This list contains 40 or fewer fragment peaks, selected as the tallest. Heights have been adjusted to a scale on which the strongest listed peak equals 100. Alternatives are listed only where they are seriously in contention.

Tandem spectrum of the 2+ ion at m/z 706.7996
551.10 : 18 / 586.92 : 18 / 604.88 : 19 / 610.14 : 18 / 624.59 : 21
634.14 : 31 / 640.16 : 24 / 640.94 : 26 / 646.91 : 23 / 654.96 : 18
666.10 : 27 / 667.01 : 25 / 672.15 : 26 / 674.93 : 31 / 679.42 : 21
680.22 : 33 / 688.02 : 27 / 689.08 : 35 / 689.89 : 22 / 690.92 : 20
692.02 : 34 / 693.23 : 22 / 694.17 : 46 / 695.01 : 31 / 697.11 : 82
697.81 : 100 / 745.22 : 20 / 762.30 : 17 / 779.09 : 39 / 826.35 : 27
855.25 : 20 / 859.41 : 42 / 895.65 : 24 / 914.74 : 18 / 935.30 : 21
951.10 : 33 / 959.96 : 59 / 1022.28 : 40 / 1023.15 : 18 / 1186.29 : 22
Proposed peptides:
1. GM(ox)WSGVLDGM(ox)DGR (confidence 99%)
Modifications: oxidation on M2 and oxidation on M10 | Monoisotopic mass: 1411.5860 Da | Bonds covered: 6 of 12 | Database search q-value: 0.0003 | Order not shown by the fragments: G1-M2, G5-V6, G9-R13
Annotated peaks: 551.10: y5, 666.10: y6, 779.09: y7, 935.30: y9, 1022.28: y10, 604.88: y11^2+, 634.14: b6, 697.81: p-18^2+, 1023.15: y10 M+1

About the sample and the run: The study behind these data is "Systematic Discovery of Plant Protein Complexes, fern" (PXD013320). Organism of origin: Ceratopteris richardii. Recorded for this sample: run type: fraction series; material: frond extract; extract: native extract, size exclusion chromatography. Protein cleavage by trypsin. Source instrument: Orbitrap Fusion. MS2 resolution: low (0.5 m/z tolerance).